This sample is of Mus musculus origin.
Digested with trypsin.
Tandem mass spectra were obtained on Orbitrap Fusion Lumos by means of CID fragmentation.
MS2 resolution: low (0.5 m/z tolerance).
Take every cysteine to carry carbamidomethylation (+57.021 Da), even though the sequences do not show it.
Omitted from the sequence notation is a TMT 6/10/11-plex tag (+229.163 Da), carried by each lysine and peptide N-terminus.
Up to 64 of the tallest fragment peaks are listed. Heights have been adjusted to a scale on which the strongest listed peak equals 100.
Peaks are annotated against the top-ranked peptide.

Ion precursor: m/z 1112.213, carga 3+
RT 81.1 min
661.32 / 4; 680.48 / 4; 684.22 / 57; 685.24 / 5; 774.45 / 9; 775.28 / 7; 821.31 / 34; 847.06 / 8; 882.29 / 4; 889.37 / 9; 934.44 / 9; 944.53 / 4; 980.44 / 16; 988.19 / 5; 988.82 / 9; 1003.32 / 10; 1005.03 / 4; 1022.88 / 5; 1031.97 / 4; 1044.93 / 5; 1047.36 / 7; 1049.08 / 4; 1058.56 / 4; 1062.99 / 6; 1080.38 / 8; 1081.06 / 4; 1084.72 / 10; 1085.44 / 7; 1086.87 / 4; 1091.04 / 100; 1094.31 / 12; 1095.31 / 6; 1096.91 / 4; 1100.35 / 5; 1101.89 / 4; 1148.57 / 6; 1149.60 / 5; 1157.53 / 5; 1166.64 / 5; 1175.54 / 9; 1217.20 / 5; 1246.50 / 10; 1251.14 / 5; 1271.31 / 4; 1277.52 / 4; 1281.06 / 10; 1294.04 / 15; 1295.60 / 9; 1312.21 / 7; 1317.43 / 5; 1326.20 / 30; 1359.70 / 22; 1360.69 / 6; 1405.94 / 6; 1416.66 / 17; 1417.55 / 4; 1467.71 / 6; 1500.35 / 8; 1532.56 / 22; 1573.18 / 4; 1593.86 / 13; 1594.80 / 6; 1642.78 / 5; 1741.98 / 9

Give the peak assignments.
* 684.22 = y6
* 821.31 = y7
* 934.44 = y8
* 1148.57 = y10
* 1277.52 = y11
* 1593.86 = y14
* 847.06 = y15^2
* 988.82 = y18^2
* 1044.93 = y19^2
* 1166.64 = y21^2
* 1281.06 = y24^2
* 661.32 = b4
* 774.45 = b5
* 1003.32 = b8
* 1246.50 = b10
* 1359.70 = b11
* 1416.66 = b12
* 1642.78 = b14
* 1741.98 = b15
* 1094.31 = b19^2
* 1326.20 = b23^2
* 1467.71 = b26^2
* 1532.56 = b27^2
* 685.24 = y6 iso1
* 1149.60 = y10 iso1
* 1360.69 = b11 iso1
* 1417.55 = b12 iso1
* 1594.80 = y14 iso1

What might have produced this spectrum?
GM[Oxidation]NLLGGDENLGPEVGMQETLLHPGEEPR
Chance of being right: 0.99

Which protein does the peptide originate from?
Protein SON (Son, Q9QX47), residues 1515 to 1543.